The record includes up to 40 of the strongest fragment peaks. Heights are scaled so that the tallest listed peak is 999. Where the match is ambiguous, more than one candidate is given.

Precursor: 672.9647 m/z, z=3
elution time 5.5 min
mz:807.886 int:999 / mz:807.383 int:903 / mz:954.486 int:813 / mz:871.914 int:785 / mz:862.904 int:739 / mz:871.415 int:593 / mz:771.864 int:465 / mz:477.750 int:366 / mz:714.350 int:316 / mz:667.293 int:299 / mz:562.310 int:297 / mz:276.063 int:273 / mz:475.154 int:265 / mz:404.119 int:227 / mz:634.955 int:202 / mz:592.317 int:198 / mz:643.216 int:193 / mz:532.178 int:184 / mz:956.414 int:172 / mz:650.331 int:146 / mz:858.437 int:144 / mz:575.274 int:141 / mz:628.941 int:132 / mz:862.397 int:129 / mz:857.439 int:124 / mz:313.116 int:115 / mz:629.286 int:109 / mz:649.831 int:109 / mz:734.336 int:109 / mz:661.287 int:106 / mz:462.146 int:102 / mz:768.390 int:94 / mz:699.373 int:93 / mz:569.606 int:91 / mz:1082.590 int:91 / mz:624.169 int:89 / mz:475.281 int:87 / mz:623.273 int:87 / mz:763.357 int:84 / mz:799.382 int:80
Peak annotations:
mz,ion
276.063,b2
404.119,b3
475.154,b4
475.281,y4
477.750,y9 2+
562.310,y5
592.317,y11 2+
649.831,y12 2+
650.331,y12 2+ M+1
667.293,parent-NH3 3+
699.373,y6
714.350,y13 2+
763.357,y14-NH3 2+
768.390,y7-H2O
771.864,y14 2+
807.383,y15 2+
807.886,y15 2+ M+1
857.439,y8
862.397,y16-H2O 2+
862.904,y16-NH3 2+
871.415,y16 2+
871.914,y16 2+ M+1
954.486,y9
1082.590,y10
Match: DC[Carbamidomethyl]QADEDTKPASHSLSQK [0.99]
Chemical formula: C80H129N25O34S; Intensity explained: 81%; Bond coverage: 12 of 17; Residues the ladder does not order: D1-C2, A11-S12, L15-K18

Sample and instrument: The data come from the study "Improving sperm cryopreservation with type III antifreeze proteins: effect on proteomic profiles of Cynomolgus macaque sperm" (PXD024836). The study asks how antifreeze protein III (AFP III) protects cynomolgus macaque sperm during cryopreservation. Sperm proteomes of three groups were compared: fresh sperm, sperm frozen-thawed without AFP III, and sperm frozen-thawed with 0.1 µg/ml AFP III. The sample was digested using trypsin. Instrument: timsTOF Pro.